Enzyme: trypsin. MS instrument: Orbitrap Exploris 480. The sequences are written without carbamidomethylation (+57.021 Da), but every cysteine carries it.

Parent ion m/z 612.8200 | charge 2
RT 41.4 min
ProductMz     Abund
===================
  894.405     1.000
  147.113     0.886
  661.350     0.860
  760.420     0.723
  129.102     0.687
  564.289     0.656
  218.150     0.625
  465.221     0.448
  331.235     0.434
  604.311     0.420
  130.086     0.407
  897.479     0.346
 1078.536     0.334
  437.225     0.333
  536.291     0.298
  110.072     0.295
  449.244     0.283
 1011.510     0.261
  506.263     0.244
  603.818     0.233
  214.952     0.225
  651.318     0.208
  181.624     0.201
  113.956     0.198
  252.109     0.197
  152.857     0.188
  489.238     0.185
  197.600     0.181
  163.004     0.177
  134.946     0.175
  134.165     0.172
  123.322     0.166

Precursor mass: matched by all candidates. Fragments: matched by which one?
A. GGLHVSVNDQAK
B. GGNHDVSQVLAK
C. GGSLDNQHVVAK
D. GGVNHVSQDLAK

D
For the b and y ions, the match counts are 3 for A, 5 for B, 3 for C and 14 for D.

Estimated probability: 0.99
Annotation: 110.072 [Imm-H], 129.102 [y1-H2O], 130.086 [y1-NH3], 147.113 [y1], 218.150 [y2], 252.109 [int NH], 331.235 [y3], 437.225 [a5], 449.244 [y8²⁺], 465.221 [b5], 506.263 [y9²⁺], 536.291 [a6], 564.289 [b6], 603.818 [precursor-H2O²⁺], 604.311 [precursor-NH3²⁺], 651.318 [b7], 661.350 [y6], 760.420 [y7], 894.405 [b9], 897.479 [y8], 1011.510 [y9], 1078.536 [b11]